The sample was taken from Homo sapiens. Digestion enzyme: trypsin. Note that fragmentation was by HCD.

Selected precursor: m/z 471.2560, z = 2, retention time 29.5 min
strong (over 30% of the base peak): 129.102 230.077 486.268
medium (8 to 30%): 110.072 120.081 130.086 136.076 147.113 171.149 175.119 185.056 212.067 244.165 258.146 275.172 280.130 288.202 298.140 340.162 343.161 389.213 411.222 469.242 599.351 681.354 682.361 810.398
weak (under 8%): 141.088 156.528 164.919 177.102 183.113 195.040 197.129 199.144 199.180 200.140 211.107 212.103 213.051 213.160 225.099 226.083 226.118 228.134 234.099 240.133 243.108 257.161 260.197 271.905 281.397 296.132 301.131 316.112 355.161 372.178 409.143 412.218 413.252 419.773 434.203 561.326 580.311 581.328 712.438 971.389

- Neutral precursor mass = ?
  Using (m/z − 1.00728) × 2, the mass is 940.497 Da.

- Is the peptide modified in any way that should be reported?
  Nope.

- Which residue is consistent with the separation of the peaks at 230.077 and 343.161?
  Observed difference: 113.084. Matching residue: leucine or isoleucine (L/I). Residue mass: 113.084.

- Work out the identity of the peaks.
  y1 +K: 147.113
y2 +Q: 275.172
y3 +N: 389.213
y4 +P: 486.268
y5 +L: 599.351
y6 +L: 712.438
b2 +DN: 230.077
b3 +L: 343.161
y1-H2O: 129.102
y1-NH3: 130.086
y2-H2O: 257.161
y2-NH3: 258.146
y4-NH3: 469.242
b2-H2O: 212.067
b2-NH3: 213.051
internal-NL-CO: 200.140
internal-PN: 212.103
internal-NL: 228.134
internal-NQ: 243.108
internal-PNQ: 340.162

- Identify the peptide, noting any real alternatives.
    DNLLPNQK [0.99]